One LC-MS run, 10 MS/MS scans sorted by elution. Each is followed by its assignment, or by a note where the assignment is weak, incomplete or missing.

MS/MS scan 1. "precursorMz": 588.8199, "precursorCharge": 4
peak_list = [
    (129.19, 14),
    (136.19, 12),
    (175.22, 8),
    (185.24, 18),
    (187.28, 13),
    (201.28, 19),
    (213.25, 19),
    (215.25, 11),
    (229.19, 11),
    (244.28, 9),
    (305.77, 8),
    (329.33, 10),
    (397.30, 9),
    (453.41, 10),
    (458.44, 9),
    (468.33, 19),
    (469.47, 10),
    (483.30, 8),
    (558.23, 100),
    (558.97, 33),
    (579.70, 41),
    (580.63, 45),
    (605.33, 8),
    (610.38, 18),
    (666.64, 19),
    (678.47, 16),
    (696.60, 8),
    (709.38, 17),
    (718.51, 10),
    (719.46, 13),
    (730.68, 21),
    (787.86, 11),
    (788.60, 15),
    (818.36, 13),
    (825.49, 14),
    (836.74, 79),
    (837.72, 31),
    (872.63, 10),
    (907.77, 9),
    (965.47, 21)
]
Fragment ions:
244.28 y2
580.63 y11^2
666.64 y13^2
730.68 y15^2
787.86 y16^2
836.74 y17^2
558.23 y17^3
907.77 y19^2
605.33 y19^3
229.19 b2
610.38 b7
129.19 y1-H2O
397.30 b4 or y4-NH3
468.33 b5 or y14^3
Possible identities:
1) [+26.0157]-DSPAAAAAPDGATATKPKPPPIGPK: 0.70
Precursor neutral mass: 2351.250 Da

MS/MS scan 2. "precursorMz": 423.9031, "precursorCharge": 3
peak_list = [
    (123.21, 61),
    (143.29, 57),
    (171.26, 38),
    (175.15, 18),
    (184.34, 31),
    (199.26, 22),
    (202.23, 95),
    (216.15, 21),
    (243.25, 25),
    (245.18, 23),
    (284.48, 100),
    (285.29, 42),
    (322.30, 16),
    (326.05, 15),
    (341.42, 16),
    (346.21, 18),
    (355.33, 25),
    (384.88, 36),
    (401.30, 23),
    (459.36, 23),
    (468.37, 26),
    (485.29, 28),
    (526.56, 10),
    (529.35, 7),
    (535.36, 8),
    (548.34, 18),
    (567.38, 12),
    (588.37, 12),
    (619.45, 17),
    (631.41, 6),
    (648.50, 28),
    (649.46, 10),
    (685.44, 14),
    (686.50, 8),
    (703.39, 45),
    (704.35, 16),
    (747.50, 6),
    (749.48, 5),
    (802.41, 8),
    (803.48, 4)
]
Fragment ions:
355.33 y3
468.37 y4
567.38 y5
284.48 y5^2
346.21 b2
459.36 b3
588.37 b4
703.39 b5
802.41 b6
535.36 y9-H2O^2
685.44 b5-H2O
686.50 b5-H2O+i
704.35 b5+i
803.48 b6+i
Possible identities:
1) [+26.0157]-RYLEDVIAHK: 0.75
Precursor neutral mass: 1268.687 Da

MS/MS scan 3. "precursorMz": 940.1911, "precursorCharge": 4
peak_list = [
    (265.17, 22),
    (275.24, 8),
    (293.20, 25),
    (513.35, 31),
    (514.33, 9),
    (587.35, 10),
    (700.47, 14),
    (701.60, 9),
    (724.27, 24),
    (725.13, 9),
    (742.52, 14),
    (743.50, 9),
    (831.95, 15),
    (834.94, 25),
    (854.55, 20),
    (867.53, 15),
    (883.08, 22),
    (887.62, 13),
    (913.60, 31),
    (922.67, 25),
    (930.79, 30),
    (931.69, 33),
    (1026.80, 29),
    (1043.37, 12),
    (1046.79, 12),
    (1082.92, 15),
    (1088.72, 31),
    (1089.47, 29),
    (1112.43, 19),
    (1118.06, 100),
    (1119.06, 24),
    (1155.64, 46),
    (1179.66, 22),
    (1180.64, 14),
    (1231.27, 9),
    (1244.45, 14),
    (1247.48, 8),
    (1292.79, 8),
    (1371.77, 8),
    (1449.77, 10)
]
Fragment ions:
513.35 y4
742.52 y6
1043.37 y9
1026.80 y28^3
1088.72 y30^3
293.20 b2
1292.79 b24^2
1371.77 y12-NH3
275.24 b2-H2O
265.17 a2
1155.64 y32^3 or y10-NH3
514.33 y4+i
Possible identities:
1) EYISGESSEASRPGPIDNHDIIESESDVNDPQLR via the M+2 peak: 0.60
Precursor neutral mass: 3756.735 Da (M+2 peak)

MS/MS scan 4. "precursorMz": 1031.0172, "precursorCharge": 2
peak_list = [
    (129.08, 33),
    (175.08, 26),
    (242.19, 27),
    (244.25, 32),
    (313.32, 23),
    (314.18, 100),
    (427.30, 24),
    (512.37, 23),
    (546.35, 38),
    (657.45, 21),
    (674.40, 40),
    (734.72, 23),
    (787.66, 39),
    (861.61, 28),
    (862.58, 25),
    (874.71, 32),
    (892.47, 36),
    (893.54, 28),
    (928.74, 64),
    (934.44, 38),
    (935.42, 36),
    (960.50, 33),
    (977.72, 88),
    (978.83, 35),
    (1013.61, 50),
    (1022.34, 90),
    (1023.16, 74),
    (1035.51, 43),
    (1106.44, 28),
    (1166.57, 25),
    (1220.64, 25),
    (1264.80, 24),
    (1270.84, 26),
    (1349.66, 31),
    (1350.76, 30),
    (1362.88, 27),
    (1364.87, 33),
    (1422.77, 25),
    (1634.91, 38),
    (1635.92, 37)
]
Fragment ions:
546.35 y5
674.40 y6
787.66 y7
934.44 y8
1035.51 y9
1106.44 y10
1220.64 y11
1349.66 y12
1634.91 y15
874.71 y16^2
314.18 b3
427.30 b4
129.08 y1-H2O
657.45 y6-NH3
1022.34 precursor-H2O^2
1350.76 y12+i
1635.92 y15+i
Possible identities:
1) NAQIN[+0.9840]GIENATFIQGDLNK: 0.90
PTMs: deamidation on N5
Formula: C88H141N25O32
Precursor neutral mass: 2060.020 Da

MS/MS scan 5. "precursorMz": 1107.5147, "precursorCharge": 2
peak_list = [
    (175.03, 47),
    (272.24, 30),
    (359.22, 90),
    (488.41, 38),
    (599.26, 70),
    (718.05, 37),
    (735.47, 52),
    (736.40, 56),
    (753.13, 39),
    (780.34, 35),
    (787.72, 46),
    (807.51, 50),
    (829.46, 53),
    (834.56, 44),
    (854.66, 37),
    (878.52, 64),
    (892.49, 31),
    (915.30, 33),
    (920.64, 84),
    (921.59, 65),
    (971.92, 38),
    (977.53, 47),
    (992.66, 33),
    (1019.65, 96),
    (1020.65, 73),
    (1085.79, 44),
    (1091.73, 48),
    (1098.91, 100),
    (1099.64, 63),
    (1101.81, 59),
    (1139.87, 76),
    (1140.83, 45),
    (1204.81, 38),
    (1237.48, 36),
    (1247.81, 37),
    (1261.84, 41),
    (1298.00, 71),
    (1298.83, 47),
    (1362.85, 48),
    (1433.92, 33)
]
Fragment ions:
175.03 y1
599.26 y5
736.40 y6
807.51 y7
878.52 y8
977.53 y9
1204.81 y11
992.66 y17^2
359.22 b3
488.41 b4
1237.48 b10
829.46 b7-H2O
1098.91 precursor-H2O^2
Possible identities:
1) [+26.0157]-FGQEEETYNIVAAHGYFGR: 0.85
PTMs: an acetaldehyde adduct on the N-terminus
Precursor neutral mass: 2213.015 Da

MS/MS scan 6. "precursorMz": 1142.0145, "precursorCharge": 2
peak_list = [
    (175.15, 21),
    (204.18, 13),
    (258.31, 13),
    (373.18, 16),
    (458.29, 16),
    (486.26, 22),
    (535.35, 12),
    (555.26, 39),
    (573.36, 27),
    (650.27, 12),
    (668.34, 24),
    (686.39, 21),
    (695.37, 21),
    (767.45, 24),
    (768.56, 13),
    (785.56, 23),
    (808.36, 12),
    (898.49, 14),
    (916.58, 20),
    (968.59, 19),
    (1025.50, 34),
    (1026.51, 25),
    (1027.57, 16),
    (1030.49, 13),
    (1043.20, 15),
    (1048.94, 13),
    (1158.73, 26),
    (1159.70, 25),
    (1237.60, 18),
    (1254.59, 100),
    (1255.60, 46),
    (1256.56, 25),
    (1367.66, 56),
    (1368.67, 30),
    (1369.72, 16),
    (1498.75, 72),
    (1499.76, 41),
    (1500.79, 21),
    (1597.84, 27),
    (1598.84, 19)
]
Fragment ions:
175.15 y1
535.35 y4
695.37 y5
808.36 y6
968.59 y7
1025.50 y8
1254.59 y10
1367.66 y11
1498.75 y12
1597.84 y13
258.31 b3
458.29 b5
573.36 b6
686.39 b7
785.56 b8
916.58 b9
1237.60 y10-NH3
555.26 b6-H2O
668.34 b7-H2O
767.45 b8-H2O
898.49 b9-H2O
768.56 b8-H2O+i
1026.51 y8+i
1255.60 y10+i
1368.67 y11+i
1499.76 y12+i
1598.84 y13+i
Possible identities:
1) SIGAEDIVMLNN[+0.9840]GC[+57.0215]LC[+57.0215]C[+57.0215]TVR: 0.90
2) SIGAEDIVMLN[+0.9840]NGC[+57.0215]LC[+57.0215]C[+57.0215]TVR: 0.10
Too few site-determining ions to place the modification firmly.
PTMs: deamidation on N12, carbamidomethylation on C14, carbamidomethylation on C16 and carbamidomethylation on C17
Formula: C91H155N27O33S4
Precursor neutral mass: 2282.014 Da

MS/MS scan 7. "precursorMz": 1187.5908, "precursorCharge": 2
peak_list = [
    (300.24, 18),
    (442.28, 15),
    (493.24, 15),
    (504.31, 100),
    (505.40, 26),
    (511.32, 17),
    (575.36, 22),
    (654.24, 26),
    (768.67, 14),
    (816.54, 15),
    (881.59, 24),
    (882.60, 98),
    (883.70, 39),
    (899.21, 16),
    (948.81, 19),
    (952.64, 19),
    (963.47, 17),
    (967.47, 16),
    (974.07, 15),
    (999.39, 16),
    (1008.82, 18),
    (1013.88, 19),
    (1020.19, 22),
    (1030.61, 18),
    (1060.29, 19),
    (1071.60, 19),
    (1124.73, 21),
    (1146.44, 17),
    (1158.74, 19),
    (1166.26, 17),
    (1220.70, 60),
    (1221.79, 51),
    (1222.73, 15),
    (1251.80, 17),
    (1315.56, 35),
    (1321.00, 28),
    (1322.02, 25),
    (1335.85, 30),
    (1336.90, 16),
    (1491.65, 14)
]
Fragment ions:
504.31 y4
575.36 y5
882.60 y8
1220.70 y11
1335.85 y12
768.67 y14^2
1491.65 b14
442.28 b5-H2O
505.40 y4+i
883.70 y8+i
1221.79 y11+i
1336.90 y12+i
Possible identities:
1) EADGSSYQSLDPIQPPIAPPYK via the M+1 peak: 0.90
PTMs: none
Formula: C107H161N25O36
Precursor neutral mass: 2373.167 Da (M+1 peak)

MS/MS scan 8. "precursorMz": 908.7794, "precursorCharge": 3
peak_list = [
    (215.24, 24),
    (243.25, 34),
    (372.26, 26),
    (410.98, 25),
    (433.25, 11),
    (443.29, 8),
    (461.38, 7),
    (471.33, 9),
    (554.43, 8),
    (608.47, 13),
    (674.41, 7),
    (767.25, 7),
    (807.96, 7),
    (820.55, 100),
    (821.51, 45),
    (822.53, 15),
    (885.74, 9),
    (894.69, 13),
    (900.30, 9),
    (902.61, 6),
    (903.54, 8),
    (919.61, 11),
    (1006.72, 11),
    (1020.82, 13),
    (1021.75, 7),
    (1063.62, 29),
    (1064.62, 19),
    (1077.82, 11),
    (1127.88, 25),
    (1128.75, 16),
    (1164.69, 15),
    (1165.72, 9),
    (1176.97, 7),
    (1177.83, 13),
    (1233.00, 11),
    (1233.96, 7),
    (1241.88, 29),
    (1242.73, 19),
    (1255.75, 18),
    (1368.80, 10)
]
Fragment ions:
461.38 y4
608.47 y5
820.55 y7
410.98 y7^2
919.61 y8
1006.72 y9
1063.62 y10
1164.69 y11
1368.80 y13
1020.82 y19^2
1127.88 y21^2
1176.97 y22^2
1241.88 y23^2
243.25 b2
372.26 b3
471.33 b4
903.54 b17^2
902.61 y8-NH3
554.43 b5-H2O
894.69 b17-H2O^2
215.24 a2
443.29 y4-H2O or a4
1233.00 b23^2 or y23-H2O^2
821.51 y7+i
1064.62 y10+i
1165.72 y11+i
Possible identities:
1) LEEVTIFHANSN[+0.9840]GFTGSVPDFSNLK: 0.60
2) LEEVTIFHAN[+0.9840]SNGFTGSVPDFSNLK: 0.20
Too few site-determining ions to place the modification firmly.
Precursor neutral mass: 2723.316 Da

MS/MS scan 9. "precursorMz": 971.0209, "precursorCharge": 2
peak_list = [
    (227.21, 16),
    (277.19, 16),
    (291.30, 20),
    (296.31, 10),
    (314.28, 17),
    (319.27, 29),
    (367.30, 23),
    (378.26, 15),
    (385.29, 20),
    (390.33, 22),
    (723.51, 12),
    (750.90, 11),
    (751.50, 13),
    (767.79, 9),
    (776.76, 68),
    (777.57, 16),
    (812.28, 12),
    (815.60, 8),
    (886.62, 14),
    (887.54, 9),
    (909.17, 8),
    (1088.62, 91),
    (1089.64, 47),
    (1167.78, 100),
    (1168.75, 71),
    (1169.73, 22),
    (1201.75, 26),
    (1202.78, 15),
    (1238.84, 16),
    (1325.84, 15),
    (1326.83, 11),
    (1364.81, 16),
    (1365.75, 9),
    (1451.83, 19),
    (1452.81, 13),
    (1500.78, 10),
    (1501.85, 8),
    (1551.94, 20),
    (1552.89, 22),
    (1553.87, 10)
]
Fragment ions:
815.60 y7
886.62 y8
1167.78 y11
1238.84 y12
1325.84 y13
1551.94 y15
776.76 y15^2
812.28 y16^2
319.27 b2
390.33 b3
1552.89 b15
291.30 a2
887.54 y8+i
1168.75 y11+i
1326.83 y13+i
1553.87 b15+i
Possible identities:
1) [+42.0106]-LYAPESAPALALNAQIEK: 0.35
Precursor neutral mass: 1940.027 Da

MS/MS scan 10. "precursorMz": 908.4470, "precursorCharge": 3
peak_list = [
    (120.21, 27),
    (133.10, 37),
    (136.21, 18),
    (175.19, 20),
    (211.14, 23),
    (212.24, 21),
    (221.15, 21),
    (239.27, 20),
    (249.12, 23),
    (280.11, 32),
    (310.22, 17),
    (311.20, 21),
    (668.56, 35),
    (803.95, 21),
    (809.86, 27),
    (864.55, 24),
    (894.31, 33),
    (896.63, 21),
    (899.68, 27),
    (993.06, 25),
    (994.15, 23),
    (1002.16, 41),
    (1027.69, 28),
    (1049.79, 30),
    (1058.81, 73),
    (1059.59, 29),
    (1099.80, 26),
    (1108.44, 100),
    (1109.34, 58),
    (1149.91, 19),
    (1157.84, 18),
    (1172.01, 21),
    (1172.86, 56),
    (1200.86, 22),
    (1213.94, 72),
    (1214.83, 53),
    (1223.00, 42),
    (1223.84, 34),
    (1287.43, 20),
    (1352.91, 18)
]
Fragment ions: no assignments
Possible identities: unassigned
Precursor neutral mass: 2722.319 Da

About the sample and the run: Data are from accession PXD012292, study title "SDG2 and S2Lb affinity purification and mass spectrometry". Source organism: Arabidopsis thaliana. Sample conditions: material: seedlings; time: 10 days old. The digesting enzyme was trypsin. Mass spectrometer: Orbitrap Fusion. Low-resolution MS/MS; allow 0.5 m/z on fragment masses.